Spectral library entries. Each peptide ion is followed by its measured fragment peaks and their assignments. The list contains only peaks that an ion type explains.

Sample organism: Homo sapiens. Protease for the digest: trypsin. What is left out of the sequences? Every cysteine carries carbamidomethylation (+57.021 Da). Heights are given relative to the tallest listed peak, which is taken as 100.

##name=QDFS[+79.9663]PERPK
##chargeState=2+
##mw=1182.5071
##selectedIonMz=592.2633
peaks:
421.723:32 y7-H3PO4++; 460.188:12 b4-H3PO4; 470.722:25 y7++; 529.311:23 y4;
583.253:65 precursor-H2O++; 583.749:100 precursor-NH3++; 626.367:42 y5; 842.460:14 y7-H3PO4;
923.325:17 b7-NH3; 957.484:10 y8-H3PO4
Confidence: 0.99

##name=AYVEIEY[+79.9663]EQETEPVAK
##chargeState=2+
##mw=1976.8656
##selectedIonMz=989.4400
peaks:
317.222:7 y3; 334.176:8 b3; 414.271:25 y4; 576.302:5 b5;
644.353:6 y6; 758.340:8 y12++; 773.404:13 y7; 901.460:20 y8;
948.376:6 b7; 1273.546:9 y10; 1316.502:5 b10-H2O; 1402.577:5 y11;
1536.617:5 a12; 1564.619:5 b12; 1644.701:34 y13; 1977.877:100 precursor
Confidence: 0.99